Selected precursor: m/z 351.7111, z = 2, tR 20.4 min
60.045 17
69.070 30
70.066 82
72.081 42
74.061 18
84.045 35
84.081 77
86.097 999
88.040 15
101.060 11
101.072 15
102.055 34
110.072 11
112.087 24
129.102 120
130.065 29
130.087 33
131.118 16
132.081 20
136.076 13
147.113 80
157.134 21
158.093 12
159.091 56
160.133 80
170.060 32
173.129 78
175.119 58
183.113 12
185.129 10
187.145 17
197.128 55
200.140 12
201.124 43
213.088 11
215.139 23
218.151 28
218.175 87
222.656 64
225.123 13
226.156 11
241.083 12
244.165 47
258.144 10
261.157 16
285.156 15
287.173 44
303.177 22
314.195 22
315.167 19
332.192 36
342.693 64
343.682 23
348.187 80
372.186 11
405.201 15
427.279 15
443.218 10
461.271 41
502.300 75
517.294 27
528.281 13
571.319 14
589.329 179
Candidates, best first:
* ISGINAK: high
Mods: none | Monoisotopic mass: 701.4072 Da | Precursor error: +0.7 ppm | Share of listed intensity explained: 57% | Cleavages seen: 6 of 6 | Protein match: EH domain containing 4 (EHD4, E1BJV0) | Protein's organism: Bos taurus | Stretches of unproven order: none
Assigned peaks: 147.11: y1+ | 218.15: y2+ | 332.19: y3+ | 502.30: y5+ | 589.33: y6+ | 201.12: b2+ | 258.14: b3+ | 129.10: y1-H2O+ | 130.09: y1-NH3+ | 200.14: y2-H2O+ | 315.17: y3-NH3+ | 571.32: y6-H2O+ | 183.11: b2-H2O+ | 173.13: a2+ | 285.16: internal-GIN | 372.19: internal-SGIN | 60.05: Imm-S | 84.08: Imm-K-NH3 | 86.10: Imm-L/I

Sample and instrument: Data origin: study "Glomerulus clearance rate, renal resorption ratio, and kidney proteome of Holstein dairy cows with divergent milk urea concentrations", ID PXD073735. Source species: Bos taurus. Recorded for this sample: strain: German Holstein; material: kidney cortex and medulla; medium: total mixed ration, 15% crude protein. Protein digestion was performed with trypsin. Run on Q Exactive HF.